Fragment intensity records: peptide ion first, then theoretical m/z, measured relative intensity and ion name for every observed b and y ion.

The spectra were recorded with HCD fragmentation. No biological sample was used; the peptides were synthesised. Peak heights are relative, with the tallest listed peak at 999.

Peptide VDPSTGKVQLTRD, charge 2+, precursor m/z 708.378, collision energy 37
215.103	100	b2
290.146	50	y2
312.155	20	b3
391.194	110	y3
399.187	10	b4
430.253	60	y7^2
458.764	60	y8^2
504.278	180	y4
509.288	160	y9^2
552.804	250	y10^2
601.330	999	y11^2
632.336	380	y5
658.844	80	y12^2
731.405	509	y6
859.500	120	y7
916.521	460	y8
1017.569	320	y9
1104.601	300	y10
1201.654	200	y11
1316.680	10	y12

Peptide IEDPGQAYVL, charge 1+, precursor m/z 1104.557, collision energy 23
593.329	10	y5
640.294	220	b6
711.331	460	b7
747.404	460	y7
862.430	190	y8
874.394	669	b8
973.463	999	b9

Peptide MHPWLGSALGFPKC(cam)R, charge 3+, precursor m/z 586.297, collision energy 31
175.119	20	y1
269.107	879	b2
280.652	90	y4^2
335.150	20	y2
354.187	20	y5^2
382.697	20	y6^2
439.239	20	y7^2
463.245	20	y3
497.252	60	b9^2
518.274	10	y9^2
546.785	70	y10^2
560.297	290	y4
603.327	140	y11^2
696.366	160	y12^2
707.366	80	y5
744.893	999	y13^2
764.387	310	y6
877.471	100	y7
880.413	50	b8
948.508	70	y8
1035.540	50	y9
1050.519	30	b10
1092.562	260	y10
1205.646	230	y11
1391.725	10	y12

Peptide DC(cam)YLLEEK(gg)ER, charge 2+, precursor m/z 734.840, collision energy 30
175.119	60	y1
276.065	579	b2
304.162	60	y2
439.128	549	b3
459.238	10	y6^2
515.780	20	y7^2
546.299	120	y3
552.212	180	b4
597.312	30	y8^2
665.296	50	b5
675.342	280	y4
794.339	10	b6
804.385	719	y5
917.469	999	y6
1030.553	529	y7
1193.616	330	y8

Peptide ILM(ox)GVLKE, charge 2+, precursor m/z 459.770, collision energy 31
148.060	190	y1
227.175	420	b2
276.155	519	y2
346.686	90	y6^2
374.211	80	b3
389.239	430	y3
403.228	210	y7^2
431.232	60	b4
488.308	60	y4
530.301	180	b5
545.329	539	y5
643.385	10	b6
692.365	999	y6
805.449	450	y7

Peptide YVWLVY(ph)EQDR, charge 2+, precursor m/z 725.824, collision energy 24
175.119	50	y1
263.139	250	b2
290.146	30	y2
418.204	40	y3
445.176	20	y6^2
449.218	420	b3
501.718	30	y7^2
547.247	90	y4
562.302	260	b4
594.758	999	y8^2
644.292	30	y9^2
661.371	120	b5
790.277	609	y5
889.345	779	y6
904.400	20	b6
1002.429	569	y7
1033.443	10	b7
1188.509	460	y8
1287.577	10	y9

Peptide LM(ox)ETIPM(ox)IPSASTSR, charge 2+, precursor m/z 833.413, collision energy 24
261.127	80	b2
390.169	70	b3
450.231	20	y4
491.217	130	b4
531.766	50	y10^2
588.308	10	y11^2
604.301	190	b5
705.353	190	y7
818.437	30	y8
848.389	10	b7
961.473	40	b8
965.472	10	y9
1062.525	999	y10
1175.609	50	y11
1276.657	30	y12
1405.699	50	y13

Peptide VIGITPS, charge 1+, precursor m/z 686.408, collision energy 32
203.103	999	y2
213.160	450	b2
270.181	949	b3
304.150	729	y3
383.265	180	b4
484.313	290	b5

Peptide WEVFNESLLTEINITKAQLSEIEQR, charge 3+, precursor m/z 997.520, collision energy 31
175.119	160	y1
303.178	240	y2
316.129	999	b2
415.198	240	b3
432.220	90	y3
545.304	110	y4
562.266	10	b4
601.330	60	y10^2
651.854	40	y11^2
674.347	70	y5
708.396	10	y12^2
761.379	180	y6
765.418	30	y13^2
805.352	10	b6
821.960	30	y14^2
874.463	140	y7
886.481	40	y15^2
937.005	40	y16^2
993.547	40	y17^2
1002.521	140	y8
1050.089	20	y18^2
1073.559	270	y9
1093.605	40	y19^2
1158.126	10	y20^2
1159.107	70	b20^2
1201.654	110	y10
1215.148	10	y21^2
1219.599	20	b10
1280.171	20	b22^2
1288.682	20	y22^2
1302.701	190	y11
1415.785	40	y12
1529.828	110	y13
1642.912	50	y14
1771.955	20	y15
1873.003	20	y16

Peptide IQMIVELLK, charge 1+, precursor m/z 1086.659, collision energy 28
147.113	50	y1
242.150	310	b2
260.197	70	y2
373.190	709	b3
373.281	160	y3
486.274	450	b4
502.324	460	y4
585.343	260	b5
601.392	390	y5
714.385	999	b6
827.470	899	b7
845.516	240	y7
940.554	260	b8

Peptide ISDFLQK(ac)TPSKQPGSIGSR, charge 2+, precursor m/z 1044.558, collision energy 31
316.150	50	b3
319.172	50	y3
432.257	30	y4
463.219	230	b4
576.303	130	b5
673.363	549	y7
801.421	170	y8
813.452	120	y15^2
874.467	40	b7
886.986	100	y16^2
929.516	50	y9
944.500	60	y17^2
975.515	50	b8
988.016	40	y18^2
1016.548	40	y10
1113.601	999	y11
1214.649	420	y12
1384.754	290	y13
1512.806	150	b13

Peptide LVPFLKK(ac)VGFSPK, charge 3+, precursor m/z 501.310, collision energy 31
147.113	30	y1
213.160	160	b2
244.166	200	y2
331.198	80	y3
402.734	10	y7^2
466.782	90	y8^2
478.266	30	y4
523.324	280	y9^2
535.287	230	y5
596.858	390	y10^2
634.356	150	y6
645.384	999	y11^2
804.461	200	y7
932.556	150	y8
1045.641	130	y9
1192.709	30	y10

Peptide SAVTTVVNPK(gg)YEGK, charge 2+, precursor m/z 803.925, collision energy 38
147.113	100	y1
159.076	320	b2
204.134	120	y2
258.145	250	b3
333.177	60	y3
359.193	110	b4
496.240	240	y4
738.378	120	y5
835.431	999	y6
949.474	380	y7
1048.542	370	y8
1147.611	110	y9
1248.658	120	y10
1349.706	90	y11

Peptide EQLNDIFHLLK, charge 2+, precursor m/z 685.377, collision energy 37
147.113	586	y1
258.108	999	b2
260.197	396	y2
371.193	69	b3
373.281	448	y3
443.263	17	y7^2
500.285	34	y8^2
510.340	775	y4
556.827	34	y9^2
600.262	34	b5
657.408	637	y5
770.492	327	y6
885.519	327	y7
997.474	52	b8
999.562	500	y8
1110.558	34	b9
1112.646	362	y9
1223.642	34	b10